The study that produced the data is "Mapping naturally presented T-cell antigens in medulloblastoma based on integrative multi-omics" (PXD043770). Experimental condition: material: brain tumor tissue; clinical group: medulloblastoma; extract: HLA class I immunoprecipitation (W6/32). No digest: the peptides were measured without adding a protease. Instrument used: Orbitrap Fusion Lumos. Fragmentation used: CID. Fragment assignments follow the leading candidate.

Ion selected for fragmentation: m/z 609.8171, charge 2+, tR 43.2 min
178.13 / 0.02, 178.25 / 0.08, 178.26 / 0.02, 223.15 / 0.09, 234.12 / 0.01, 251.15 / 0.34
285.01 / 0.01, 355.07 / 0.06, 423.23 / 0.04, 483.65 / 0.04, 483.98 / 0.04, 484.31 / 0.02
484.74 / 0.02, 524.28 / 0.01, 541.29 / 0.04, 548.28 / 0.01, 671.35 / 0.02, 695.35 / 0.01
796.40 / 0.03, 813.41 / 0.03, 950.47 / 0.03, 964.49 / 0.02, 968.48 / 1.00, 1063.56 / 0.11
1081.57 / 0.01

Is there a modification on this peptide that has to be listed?
No, none to report.

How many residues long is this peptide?
The peptide has 11 residues.

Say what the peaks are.
y4: 423.23
y5 +T: 524.28
y6 +F: 671.35
y9 +PAE: 968.48
y9 2+: 484.74
y10 +L: 1081.57
y10 2+: 541.29
b2 +HL: 251.15
b5 +PAE: 548.28
b6 +F: 695.35
b7 +T: 796.40
b9 +PA: 964.49
b10 +V: 1063.56
y9-H2O: 950.47
a2: 223.15

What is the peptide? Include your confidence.
HLPAEFTPAVH, 0.99

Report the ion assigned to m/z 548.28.
m/z 548.28, ion b5, the first 5 residues (HLPAE), charge 1+.